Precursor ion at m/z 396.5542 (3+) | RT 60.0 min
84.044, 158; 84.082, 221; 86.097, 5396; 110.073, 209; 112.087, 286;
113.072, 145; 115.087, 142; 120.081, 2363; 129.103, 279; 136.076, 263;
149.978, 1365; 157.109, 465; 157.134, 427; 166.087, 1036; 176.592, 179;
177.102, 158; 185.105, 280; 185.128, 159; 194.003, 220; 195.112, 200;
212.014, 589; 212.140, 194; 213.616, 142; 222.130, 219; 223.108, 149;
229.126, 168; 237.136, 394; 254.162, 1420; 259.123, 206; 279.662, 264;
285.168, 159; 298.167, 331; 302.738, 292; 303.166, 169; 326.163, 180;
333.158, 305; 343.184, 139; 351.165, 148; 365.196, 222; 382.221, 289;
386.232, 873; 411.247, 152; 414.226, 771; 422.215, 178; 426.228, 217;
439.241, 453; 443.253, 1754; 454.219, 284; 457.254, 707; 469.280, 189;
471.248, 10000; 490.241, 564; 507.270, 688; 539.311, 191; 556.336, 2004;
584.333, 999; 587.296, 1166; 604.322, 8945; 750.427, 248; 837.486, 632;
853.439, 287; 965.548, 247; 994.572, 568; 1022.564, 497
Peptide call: RWAGLPRQGF (prob. 0.99)
Modifications: none; Theoretical neutral mass: 1186.6360 Da; Precursor mass error: +4.0 ppm; Backbone bonds with an ion: 7 of 9; Species: Homo sapiens; Order taken from the database: R1-A3
Peak annotations: {"84.044": "imm. Q-NH3", "86.097": "imm. L/I", "112.087": "imm. R-NH3", "120.081": "imm. F", "166.087": "y1", "223.108": "y2", "254.162": "PR internal", "285.168": "RQ internal", "326.163": "b2-NH3", "333.158": "y3-H2O", "351.165": "y3", "382.221": "PRQ internal", "386.232": "a3", "414.226": "b3", "439.241": "PRQG internal", "443.253": "a4", "454.219": "b4-NH3", "471.248": "b4", "490.241": "y4-NH3", "507.270": "y4", "556.336": "a5", "584.333": "b5", "587.296": "y5-NH3", "604.322": "y5", "837.486": "b7", "965.548": "b8", "994.572": "a9", "1022.564": "b9"}

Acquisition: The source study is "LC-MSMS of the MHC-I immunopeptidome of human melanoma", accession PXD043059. Origin (species): Homo sapiens. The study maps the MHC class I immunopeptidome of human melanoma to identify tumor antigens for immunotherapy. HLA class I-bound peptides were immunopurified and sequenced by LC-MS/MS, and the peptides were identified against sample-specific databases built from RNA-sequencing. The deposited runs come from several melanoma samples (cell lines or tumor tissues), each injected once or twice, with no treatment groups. Sample conditions: extract: MHC class I immunoprecipitated peptides. Proteolytic digestion was not part of the sample preparation. Mass spectrometer: orbitrap.